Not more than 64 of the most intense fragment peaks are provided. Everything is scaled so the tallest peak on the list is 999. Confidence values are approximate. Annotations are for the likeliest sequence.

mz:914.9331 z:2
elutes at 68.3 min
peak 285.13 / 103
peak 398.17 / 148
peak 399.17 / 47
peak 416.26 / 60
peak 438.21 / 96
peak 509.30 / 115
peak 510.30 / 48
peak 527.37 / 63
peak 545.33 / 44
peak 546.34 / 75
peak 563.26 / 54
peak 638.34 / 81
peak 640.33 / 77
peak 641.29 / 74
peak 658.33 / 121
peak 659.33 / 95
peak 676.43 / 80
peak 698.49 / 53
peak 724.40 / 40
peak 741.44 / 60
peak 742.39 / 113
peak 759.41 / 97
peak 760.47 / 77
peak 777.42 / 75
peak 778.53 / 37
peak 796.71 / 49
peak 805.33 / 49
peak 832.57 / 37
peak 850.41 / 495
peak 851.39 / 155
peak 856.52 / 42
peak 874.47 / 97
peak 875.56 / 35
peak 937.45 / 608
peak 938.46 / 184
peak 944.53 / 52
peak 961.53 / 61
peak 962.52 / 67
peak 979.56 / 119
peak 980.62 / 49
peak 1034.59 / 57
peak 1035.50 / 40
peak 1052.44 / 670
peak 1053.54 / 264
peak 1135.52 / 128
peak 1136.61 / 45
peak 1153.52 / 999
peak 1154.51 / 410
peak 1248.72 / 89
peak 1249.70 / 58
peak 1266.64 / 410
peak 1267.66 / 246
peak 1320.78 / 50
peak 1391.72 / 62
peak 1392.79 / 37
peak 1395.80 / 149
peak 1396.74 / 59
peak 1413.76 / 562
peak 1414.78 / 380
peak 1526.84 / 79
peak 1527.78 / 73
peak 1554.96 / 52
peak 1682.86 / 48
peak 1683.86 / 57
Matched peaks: [(285.13, "b3-18"), (398.17, "b4-18"), (416.26, "b4"), (438.21, "y3"), (509.30, "y4"), (510.30, "y4 13C"), (545.33, "b5-18"), (546.34, "b5-17"), (563.26, "b5"), (638.34, "y5"), (658.33, "b6-18"), (676.43, "b6"), (698.49, "y12-18(2+)"), (759.41, "b7-18"), (777.42, "b7"), (778.53, "b7 13C"), (850.41, "y7"), (851.39, "y7 13C"), (874.47, "b8-18"), (937.45, "y8"), (938.46, "y8 13C"), (961.53, "b9-18"), (962.52, "b9-17"), (979.56, "b9"), (980.62, "b9 13C"), (1034.59, "y9-18"), (1052.44, "y9"), (1053.54, "y9 13C"), (1135.52, "y10-18"), (1136.61, "y10-18 13C"), (1153.52, "y10"), (1154.51, "y10 13C"), (1266.64, "y11"), (1267.66, "y11 13C"), (1320.78, "b12"), (1391.72, "b13"), (1392.79, "b13 13C"), (1413.76, "y12"), (1414.78, "y12 13C"), (1526.84, "y13"), (1527.78, "y13 13C"), (1682.86, "b15"), (1683.86, "b15 13C")]
Top hit: NSTIFLTDSPDEAYQK
ID confidence: 99%
Modified residues: none
Precursor error: -0.6 ppm
Intensity explained: 85%
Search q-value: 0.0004
Protein's organism: Mesomycoplasma hyopneumoniae
Neutral mass: 1827.852 Da
Order not shown by the fragments: N1-T3, P10-D11, Y14-Q15

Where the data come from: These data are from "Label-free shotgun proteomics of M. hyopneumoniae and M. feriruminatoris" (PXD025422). Species in the dataset: Mesomycoplasma hyopneumoniae 232 and Mycoplasma feriruminatoris. Whole-proteome label-free shotgun comparison of a slow-growing mycoplasma (M. hyopneumoniae) and a fast-growing one (M. feriruminatoris) to study proteome features linked to growth rate. Cells of each species were grown in their own medium, lysed with urea or SDS buffer, with two biological replicates per condition and species. The sample: strain: 232; material: cells; medium: Hayflick medium without glucose with 0.5% sodium pyruvate; time: 48 h growth. The proteins underwent trypsin digestion. Run on LTQ Orbitrap Velos, fragmented with CID. Fragment tolerance: 0.5 m/z.